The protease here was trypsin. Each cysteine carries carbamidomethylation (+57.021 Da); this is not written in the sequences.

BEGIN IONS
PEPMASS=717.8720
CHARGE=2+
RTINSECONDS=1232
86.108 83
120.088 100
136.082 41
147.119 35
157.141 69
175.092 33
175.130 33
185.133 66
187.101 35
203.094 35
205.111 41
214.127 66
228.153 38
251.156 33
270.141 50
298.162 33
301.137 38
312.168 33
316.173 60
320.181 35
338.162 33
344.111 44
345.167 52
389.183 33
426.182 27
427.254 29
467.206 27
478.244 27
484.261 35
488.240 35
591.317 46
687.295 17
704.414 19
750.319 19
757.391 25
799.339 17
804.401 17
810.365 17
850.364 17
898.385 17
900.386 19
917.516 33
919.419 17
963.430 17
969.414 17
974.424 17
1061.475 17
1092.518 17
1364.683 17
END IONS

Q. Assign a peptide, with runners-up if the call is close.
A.
1. ALMAMVNILAEMK | very high

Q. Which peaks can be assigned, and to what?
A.
147.119,y1 +K
478.244,y4 +AEM
591.317,y5 +L
704.414,y6 +I
917.516,y8 +VN
185.133,b2 +AL
316.173,b3 +M
389.183,y3-H2O
298.162,b3-H2O
157.141,a2

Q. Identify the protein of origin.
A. 3-dehydroquinate dehydratase (aroQ, Q48255, Helicobacter pylori), residues 137 to 149.

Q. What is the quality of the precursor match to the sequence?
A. The calculated value is m/z 717.8795, and the resulting error is -10.4 ppm.

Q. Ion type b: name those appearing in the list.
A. b2 and b3.